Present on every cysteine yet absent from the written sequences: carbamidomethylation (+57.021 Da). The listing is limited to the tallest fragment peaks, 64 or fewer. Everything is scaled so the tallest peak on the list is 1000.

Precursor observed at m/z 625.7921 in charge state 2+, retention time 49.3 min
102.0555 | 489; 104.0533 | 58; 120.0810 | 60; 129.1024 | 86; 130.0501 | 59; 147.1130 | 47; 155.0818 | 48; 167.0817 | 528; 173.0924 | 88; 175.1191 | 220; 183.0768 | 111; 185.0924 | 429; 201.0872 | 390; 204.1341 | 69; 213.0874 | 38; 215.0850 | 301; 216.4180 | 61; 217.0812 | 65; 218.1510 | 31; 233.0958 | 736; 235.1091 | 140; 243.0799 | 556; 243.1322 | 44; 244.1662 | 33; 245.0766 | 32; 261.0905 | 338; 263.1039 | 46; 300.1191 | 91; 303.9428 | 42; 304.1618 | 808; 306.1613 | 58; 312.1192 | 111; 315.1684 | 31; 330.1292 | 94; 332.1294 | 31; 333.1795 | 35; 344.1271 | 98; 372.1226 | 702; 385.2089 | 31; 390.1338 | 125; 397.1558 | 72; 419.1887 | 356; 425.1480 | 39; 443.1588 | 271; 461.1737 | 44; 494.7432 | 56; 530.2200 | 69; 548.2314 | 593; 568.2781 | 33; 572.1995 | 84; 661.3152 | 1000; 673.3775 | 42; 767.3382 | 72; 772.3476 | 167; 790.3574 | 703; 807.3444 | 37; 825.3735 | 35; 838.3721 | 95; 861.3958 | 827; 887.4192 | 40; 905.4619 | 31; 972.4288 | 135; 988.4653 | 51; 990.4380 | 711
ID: SPDIASASTDMR - 0.90
Modifications: none
Molecular formula: C49H83N15O21S
Monoisotopic mass: 1249.5609 Da
Precursor mass error: +7.0 ppm
Share of listed intensity explained: 12%
Cleavages seen: 6 of 11
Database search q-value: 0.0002
Source protein: Cordon-bleu protein-like 1 (Cobll1, Q3UMF0)
Residues: 521-532
Protein's organism: Mus musculus
Neutral mass: 1249.570 Da
Order not fixed by the main ion series: S1-P2, S6-D10
Identified fragments:
175.1191	y1
306.1613	y2
767.3382	y7
838.3721	y8
185.0924	b2
300.1191	b3
167.0817	b2-H2O
104.0533	M immonium
Probable second peptide in the scan: EMEAELEDER (2+, m/z 625.76): b2 261.0905, y2 304.1618, b3 390.1338, y3 419.1887, b4 461.1737, y4 548.2314, y5 661.3152, y6 790.3574, y7 861.3958, y8 990.4380

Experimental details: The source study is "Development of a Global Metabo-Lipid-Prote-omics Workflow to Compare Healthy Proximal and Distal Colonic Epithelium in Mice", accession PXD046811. The sample under study is from Mus musculus. Conditions of this sample: genotype: wild type; health: healthy. Proteins were proteolysed with trypsin. Fragmentation was carried out by HCD, with Q Exactive HF-X as the instrument.